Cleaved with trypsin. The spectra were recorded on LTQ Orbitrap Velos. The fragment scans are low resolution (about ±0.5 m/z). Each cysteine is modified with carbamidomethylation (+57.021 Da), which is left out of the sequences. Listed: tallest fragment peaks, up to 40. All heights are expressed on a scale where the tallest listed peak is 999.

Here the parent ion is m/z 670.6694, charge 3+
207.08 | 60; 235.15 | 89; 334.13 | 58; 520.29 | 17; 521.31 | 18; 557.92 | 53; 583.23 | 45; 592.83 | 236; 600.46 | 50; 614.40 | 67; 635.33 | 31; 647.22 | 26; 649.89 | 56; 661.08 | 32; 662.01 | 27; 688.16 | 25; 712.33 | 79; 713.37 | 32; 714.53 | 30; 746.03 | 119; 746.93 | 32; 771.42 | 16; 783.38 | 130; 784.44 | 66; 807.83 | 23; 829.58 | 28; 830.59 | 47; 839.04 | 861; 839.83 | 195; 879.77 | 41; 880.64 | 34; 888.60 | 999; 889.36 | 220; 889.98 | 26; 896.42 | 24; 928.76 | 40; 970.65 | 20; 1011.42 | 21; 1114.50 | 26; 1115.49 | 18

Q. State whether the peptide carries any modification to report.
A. Yes, specifically a heavy SILAC label on K8 and a heavy SILAC label on K16.

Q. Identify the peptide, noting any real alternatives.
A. AYVWDNNK[Label:13C(6)15N(2)]DLAEWLEK[Label:13C(6)15N(2)]
Reliability: 99%
Lower-ranked matches: none

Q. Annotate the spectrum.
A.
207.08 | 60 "a2"; 235.15 | 89 "b2"; 334.13 | 58 "b3"; 520.29 | 17 "b4"; 521.31 | 18 "none"; 557.92 | 53 "b9^2"; 583.23 | 45 "y4"; 592.83 | 236 "y14^3"; 600.46 | 50 "none"; 614.40 | 67 "b10^2"; 635.33 | 31 "b5"; 647.22 | 26 "none"; 649.89 | 56 "b11^2"; 661.08 | 32 "none"; 662.01 | 27 "none"; 688.16 | 25 "none"; 712.33 | 79 "y5"; 713.37 | 32 "y5+i"; 714.53 | 30 "none"; 746.03 | 119 "y12^2"; 746.93 | 32 "none"; 771.42 | 16 "none"; 783.38 | 130 "y6"; 784.44 | 66 "y6+i"; 807.83 | 23 "none"; 829.58 | 28 "none"; 830.59 | 47 "none"; 839.04 | 861 "y13^2"; 839.83 | 195 "none"; 879.77 | 41 "none"; 880.64 | 34 "none"; 888.60 | 999 "y14^2"; 889.36 | 220 "none"; 889.98 | 26 "none"; 896.42 | 24 "y7"; 928.76 | 40 "none"; 970.65 | 20 "none"; 1011.42 | 21 "y8"; 1114.50 | 26 "b9"; 1115.49 | 18 "b9+i"